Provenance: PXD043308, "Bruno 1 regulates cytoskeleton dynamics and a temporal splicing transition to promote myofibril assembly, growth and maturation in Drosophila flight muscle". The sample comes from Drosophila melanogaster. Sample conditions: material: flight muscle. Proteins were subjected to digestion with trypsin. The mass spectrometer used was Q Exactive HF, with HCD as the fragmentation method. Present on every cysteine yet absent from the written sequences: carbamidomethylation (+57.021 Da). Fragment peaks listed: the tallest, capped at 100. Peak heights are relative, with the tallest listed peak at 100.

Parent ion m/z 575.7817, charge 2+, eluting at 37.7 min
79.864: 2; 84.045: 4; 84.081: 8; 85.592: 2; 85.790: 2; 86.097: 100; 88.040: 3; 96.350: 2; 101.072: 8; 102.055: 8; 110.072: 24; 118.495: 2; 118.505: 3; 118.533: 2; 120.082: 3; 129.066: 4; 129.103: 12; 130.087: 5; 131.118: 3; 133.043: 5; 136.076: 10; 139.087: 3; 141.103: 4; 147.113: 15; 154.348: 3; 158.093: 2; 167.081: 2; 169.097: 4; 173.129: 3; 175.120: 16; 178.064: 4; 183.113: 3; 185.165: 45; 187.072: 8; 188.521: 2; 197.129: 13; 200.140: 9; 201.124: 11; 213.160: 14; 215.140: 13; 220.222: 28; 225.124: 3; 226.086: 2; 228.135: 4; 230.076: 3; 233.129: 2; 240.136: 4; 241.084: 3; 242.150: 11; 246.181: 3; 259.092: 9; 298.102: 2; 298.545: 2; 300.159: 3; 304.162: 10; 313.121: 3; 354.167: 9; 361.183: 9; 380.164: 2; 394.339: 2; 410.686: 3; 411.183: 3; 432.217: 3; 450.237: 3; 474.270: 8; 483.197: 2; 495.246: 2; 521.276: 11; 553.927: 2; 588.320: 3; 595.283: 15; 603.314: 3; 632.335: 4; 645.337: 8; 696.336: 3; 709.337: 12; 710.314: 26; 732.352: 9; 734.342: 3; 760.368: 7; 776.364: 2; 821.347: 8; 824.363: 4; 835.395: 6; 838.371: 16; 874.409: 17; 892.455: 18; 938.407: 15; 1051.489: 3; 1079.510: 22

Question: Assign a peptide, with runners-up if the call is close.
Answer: VLNDGMAGM[Oxidation]VK
How sure: 0.99
Not ruled out: -

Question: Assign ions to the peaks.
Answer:
| m/z | ion |
|---|---|
| 84.081 | immonium K-NH3 |
| 86.097 | immonium L/I |
| 88.040 | immonium D |
| 129.103 | y1-H2O |
| 130.087 | y1-NH3 |
| 147.113 | y1 |
| 185.165 | a2 |
| 213.160 | b2 |
| 246.181 | y2 |
| 450.237 | y4 |
| 521.276 | y5 |
| 588.320 | y6-CH4SO |
| 645.337 | y7-CH4SO |
| 709.337 | y7 |
| 760.368 | y8-CH4SO |
| 824.363 | y8 |
| 874.409 | y9-CH4SO |
| 938.407 | y9 |
| 1051.489 | y10 |